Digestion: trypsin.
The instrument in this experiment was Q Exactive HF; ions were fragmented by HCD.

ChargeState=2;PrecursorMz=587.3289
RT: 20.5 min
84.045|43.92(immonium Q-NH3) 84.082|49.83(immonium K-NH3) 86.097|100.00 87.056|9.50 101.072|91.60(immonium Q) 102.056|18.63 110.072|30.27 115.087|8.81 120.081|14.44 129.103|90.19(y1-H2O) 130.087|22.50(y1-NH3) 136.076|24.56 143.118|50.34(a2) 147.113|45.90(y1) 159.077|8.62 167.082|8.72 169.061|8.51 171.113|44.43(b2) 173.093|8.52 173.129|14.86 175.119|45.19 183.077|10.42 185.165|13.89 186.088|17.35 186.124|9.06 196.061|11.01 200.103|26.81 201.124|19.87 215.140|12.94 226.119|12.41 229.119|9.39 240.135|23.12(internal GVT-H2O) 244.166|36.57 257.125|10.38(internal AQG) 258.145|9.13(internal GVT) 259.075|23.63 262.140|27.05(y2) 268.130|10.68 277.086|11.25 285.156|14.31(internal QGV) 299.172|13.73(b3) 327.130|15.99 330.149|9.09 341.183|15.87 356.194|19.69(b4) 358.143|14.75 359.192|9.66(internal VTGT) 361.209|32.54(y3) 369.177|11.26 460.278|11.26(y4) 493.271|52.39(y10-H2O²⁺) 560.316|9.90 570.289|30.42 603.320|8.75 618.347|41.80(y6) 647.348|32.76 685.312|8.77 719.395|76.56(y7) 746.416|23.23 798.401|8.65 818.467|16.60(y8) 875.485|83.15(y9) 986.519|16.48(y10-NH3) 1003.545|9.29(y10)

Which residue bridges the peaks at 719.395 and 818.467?
Gap: 99.072 | Match: valine (V) | Residue mass: 99.068

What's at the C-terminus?
Lysine, symbol K.

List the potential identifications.
VAQGVTGTVVDK, probability 99%

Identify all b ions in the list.
b2, b3 and b4.

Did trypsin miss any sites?
No missed cleavages.